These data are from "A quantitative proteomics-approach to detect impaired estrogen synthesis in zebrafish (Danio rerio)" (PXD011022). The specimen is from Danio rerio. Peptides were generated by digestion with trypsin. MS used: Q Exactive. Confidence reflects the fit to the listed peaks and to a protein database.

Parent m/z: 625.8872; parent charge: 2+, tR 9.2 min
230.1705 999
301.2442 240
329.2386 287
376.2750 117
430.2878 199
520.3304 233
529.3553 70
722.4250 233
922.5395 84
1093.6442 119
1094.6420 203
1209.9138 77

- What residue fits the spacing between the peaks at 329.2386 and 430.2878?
  For a gap of 101.0492, the match is threonine (T), with residue mass 101.0477.

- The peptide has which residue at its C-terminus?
  K, that is, lysine.

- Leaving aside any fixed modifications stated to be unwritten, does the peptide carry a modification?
  Yes. On the peptide: a TMT 6/10/11-plex tag on the N-terminus and a TMT 6/10/11-plex tag on K8.

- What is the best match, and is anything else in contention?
  1. (+229.16)-VTVTTGSK(+229.16), 99%

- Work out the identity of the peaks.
  - intact tag, 230.1705
- a(1), 301.2442
- b(1), 329.2386
- y(1), 376.2750
- b(2), 430.2878
- y(3), 520.3304
- b(3), 529.3553
- y(5), 722.4250
- y(7), 922.5395

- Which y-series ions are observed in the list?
  y1, y3, y5 and y7.

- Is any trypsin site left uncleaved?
  No missed sites.

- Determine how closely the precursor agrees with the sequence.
  That is an error of -3.9 ppm, since the calculated m/z is 625.8896.

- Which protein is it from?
  Fatty acid binding protein 1-B.1 (fabp1b.1, Q4VBT1), residues 50 to 57.